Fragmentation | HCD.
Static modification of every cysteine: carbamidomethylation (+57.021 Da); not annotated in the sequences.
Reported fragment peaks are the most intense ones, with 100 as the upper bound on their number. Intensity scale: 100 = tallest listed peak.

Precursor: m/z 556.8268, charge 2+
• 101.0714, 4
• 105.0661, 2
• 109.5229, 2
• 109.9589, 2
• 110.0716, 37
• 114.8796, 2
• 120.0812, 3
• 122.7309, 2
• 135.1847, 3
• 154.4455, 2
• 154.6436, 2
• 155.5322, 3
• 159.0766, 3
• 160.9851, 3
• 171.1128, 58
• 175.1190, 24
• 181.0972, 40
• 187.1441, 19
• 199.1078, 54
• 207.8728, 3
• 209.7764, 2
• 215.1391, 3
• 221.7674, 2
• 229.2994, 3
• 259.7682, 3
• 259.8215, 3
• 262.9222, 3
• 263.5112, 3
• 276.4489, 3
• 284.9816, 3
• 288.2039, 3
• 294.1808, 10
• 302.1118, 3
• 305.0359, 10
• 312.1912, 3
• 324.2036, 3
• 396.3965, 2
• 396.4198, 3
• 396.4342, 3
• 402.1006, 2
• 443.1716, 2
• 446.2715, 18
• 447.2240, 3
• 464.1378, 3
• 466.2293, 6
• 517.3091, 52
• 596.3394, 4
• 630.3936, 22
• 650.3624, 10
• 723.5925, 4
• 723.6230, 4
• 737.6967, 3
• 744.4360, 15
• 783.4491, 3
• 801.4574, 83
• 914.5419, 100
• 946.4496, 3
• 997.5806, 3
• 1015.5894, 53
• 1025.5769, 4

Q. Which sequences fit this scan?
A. PTLGNLASAIR [99%]

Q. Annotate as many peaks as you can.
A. {"175.1190": "y1", "288.2039": "y2", "446.2715": "y4", "517.3091": "y5", "630.3936": "y6", "744.4360": "y7", "801.4574": "y8", "914.5419": "y9", "1015.5894": "y10", "199.1078": "b2", "312.1912": "b3", "596.3394": "b6", "783.4491": "y8-H2O", "997.5806": "y10-H2O", "181.0972": "b2-H2O", "294.1808": "b3-H2O", "466.2293": "b5-NH3", "171.1128": "a2", "159.0766": "int. AS", "187.1441": "int. TL-CO", "215.1391": "int. TL"}

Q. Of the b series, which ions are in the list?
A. b2, b3 and b6.

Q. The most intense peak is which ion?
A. m/z 914.5419 is identified as y9, representing the last 9 residues (LGNLASAIR), charge 1+.